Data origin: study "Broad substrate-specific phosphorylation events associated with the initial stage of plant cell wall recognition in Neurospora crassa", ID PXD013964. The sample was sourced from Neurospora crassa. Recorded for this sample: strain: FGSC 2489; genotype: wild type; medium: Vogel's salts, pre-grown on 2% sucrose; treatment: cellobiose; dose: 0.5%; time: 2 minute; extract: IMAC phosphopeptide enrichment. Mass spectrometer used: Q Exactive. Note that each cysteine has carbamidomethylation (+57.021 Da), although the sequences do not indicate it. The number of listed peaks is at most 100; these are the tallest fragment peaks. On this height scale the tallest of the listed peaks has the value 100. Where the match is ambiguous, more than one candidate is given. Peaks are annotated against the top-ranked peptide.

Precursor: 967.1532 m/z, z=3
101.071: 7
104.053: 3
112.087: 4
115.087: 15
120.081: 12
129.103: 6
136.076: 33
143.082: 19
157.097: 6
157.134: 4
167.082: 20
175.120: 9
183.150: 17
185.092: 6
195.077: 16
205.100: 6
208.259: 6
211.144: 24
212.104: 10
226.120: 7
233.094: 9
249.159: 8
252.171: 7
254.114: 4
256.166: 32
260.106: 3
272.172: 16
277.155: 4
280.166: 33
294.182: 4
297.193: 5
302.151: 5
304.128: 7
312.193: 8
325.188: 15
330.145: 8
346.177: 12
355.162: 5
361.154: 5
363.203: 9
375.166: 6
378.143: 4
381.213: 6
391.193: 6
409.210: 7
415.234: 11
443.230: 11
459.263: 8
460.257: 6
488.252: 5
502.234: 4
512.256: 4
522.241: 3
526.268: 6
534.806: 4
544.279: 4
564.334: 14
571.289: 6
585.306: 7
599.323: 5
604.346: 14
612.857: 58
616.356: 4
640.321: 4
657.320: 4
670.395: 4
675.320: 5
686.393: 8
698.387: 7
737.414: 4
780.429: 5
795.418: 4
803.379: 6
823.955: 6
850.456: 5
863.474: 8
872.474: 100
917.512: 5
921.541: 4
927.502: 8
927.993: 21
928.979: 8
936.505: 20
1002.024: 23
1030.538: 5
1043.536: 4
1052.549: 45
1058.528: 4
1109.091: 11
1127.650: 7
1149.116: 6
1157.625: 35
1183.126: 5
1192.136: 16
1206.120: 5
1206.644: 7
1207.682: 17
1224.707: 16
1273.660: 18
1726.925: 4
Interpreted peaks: 175.12 = y1 +R, 272.17 = y2 +P, 616.36 = y5 +TSR, 917.51 = y8 +STI, 459.26 = y8++, 1127.65 = y10 +PI, 564.33 = y10++, 1224.71 = y11 +P, 612.86 = y11++, 686.39 = y12++ +F, 780.43 = y14++ +ST, 823.96 = y15++ +S, 872.47 = y16++ +P, 936.51 = y17++ +Q, 1002.02 = y18++ +M, 1052.55 = y19++ +T, 1109.09 = y20++ +I, 1157.63 = y21++ +P, 143.08 = b2 +AA, 256.17 = b3 +L, 599.32 = y5-NH3, 1207.68 = y11-NH3, 604.35 = y11-NH3++, 1726.93 = y16-NH3, 863.47 = y16-H2O++, 927.50 = y17-H2O++, 927.99 = y17-NH3++, 1043.54 = y19-H2O++, 1192.14 = y22-H3PO4++, 1273.66 = y23-H3PO4++, 488.25 = b5-H3PO4, 585.31 = b6-H3PO4, 698.39 = b7-H3PO4, 1058.53 = b10-H3PO4, 115.09 = a2, 157.10 = internal PS-CO, 167.08 = internal PS-H2O, 183.15 = internal PI-CO, 185.09 = internal PS, 205.10 = internal TM-CO, 211.14 = internal PI, 226.12 = internal QP, 233.09 = internal TM, 249.16 = internal LY-CO, 260.11 = internal MQ, 277.16 = internal LY, 294.18 = internal PIT-H2O, 312.19 = internal PIT, 346.18 = internal ITM, 361.15 = internal TMQ, 378.14 = internal S[+79.9663]PI, 443.23 = internal PITM, 571.29 = internal PITMQ, 101.07 = imm Q, 104.05 = imm M, 112.09 = imm R-NH3, 120.08 = imm F, 136.08 = imm Y
Matches:
- AALYS[+79.9663]PITMQPSSTFPPISTITSRPR - confident, 99%
Mods: phosphorylation on S5; Molecular formula: C126H204N33O41PS; Error: +0.9 ppm; Matched intensity: 74%; Order taken from the database: Y4-S5, S13-T14, P17-I18, S19-I21, T22-R24